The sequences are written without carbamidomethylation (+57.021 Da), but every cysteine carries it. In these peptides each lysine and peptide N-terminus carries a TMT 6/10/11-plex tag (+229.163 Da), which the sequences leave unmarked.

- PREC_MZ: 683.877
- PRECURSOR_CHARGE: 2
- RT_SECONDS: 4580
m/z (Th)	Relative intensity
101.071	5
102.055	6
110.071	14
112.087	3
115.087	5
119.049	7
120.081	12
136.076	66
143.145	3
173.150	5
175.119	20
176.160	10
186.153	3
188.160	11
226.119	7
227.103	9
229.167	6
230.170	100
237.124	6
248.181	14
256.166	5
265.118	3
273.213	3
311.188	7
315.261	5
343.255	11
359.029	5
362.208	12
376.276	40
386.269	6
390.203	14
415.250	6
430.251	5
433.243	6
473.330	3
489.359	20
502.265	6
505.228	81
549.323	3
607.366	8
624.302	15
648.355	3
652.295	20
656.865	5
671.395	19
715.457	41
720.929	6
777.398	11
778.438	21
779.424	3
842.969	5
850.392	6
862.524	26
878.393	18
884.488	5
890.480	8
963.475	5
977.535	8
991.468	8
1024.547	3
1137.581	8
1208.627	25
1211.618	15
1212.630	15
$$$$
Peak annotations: 376.276 -> y1 +K; 489.359 -> y2 +I; 715.457 -> y4 +PE; 862.524 -> y5 +F; 390.203 -> b1 +C; 505.228 -> b2 +D; 652.295 -> b3 +F; 878.393 -> b5 +PE; 991.468 -> b6 +I; 362.208 -> a1; 624.302 -> a3; 850.392 -> a5; 963.475 -> a6; 102.055 -> immonium E; 120.081 -> immonium F; 230.170 -> cleaved tag
What it could be:
- CDFPEIK, very likely
Matched intensity: 49%; Backbone bonds with an ion: 5 of 6; Source protein: Sushi domain-containing protein (A0ABI7ZLC8); Protein positions: 15-21; Organism: Felis catus; Precursor neutral mass: 1365.739 Da; Order not fixed by the main ion series: P4-E5

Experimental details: Taxon: Felis catus. Recorded for this sample: material: serum. enzyme=trypsin. Acquisition was done on Q Exactive.